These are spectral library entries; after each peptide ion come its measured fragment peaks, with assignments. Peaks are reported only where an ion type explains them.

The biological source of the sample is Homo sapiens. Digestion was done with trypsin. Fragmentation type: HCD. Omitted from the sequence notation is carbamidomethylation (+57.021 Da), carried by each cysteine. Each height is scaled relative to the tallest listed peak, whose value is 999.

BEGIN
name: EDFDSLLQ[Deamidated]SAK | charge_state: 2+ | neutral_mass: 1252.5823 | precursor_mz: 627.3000
102.056:68 a1
120.081:999 imm F
129.102:232 y1-H2O
130.086:93 y1-NH3
147.113:372 y1
217.081:51 a2
218.150:43 y2
227.066:165 b2-H2O
245.077:179 b2
263.103:80 DF internal
305.182:234 y3
374.132:46 b3-H2O
434.224:204 y4
547.309:272 y5
660.391:193 y6
747.425:240 y7
862.445:232 y8
1009.526:77 y9
END
Estimated confidence: 0.99

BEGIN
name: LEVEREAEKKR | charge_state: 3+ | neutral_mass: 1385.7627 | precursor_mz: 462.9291
102.055:187 imm E
175.119:527 y1
215.139:419 a2
243.133:197 b2
431.308:100 y3
458.771:92 y7++
523.292:162 y8++
564.315:149 y9-NH3++
572.825:999 y9++
628.342:160 y10-H2O++
628.837:196 y10-NH3++
637.347:777 y10++
760.429:87 y6
END
Estimated confidence: 0.99

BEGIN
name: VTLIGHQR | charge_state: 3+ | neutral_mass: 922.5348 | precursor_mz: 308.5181
110.071:79 imm H
158.092:15 y1-NH3
167.092:23 GH-CO internal
173.128:120 a2
175.119:127 y1
187.144:667 TL-CO internal
195.088:86 GH internal
197.128:30 TL-H2O internal
199.180:167 LI-CO internal
201.123:46 b2
215.139:188 TL internal
220.621:113 y3++
227.175:21 LI internal
249.132:143 y4++
266.124:24 HQ internal
286.151:69 y2-NH3
303.177:121 y2
305.674:176 y5++
323.145:44 GHQ internal
362.216:68 y6++
412.738:43 y7++
423.208:33 y3-NH3
436.231:18 IGHQ internal
440.236:91 y3
480.231:72 y4-NH3
497.257:999 y4
593.315:51 y5-NH3
610.341:687 y5
723.423:21 y6
END
Estimated confidence: 0.99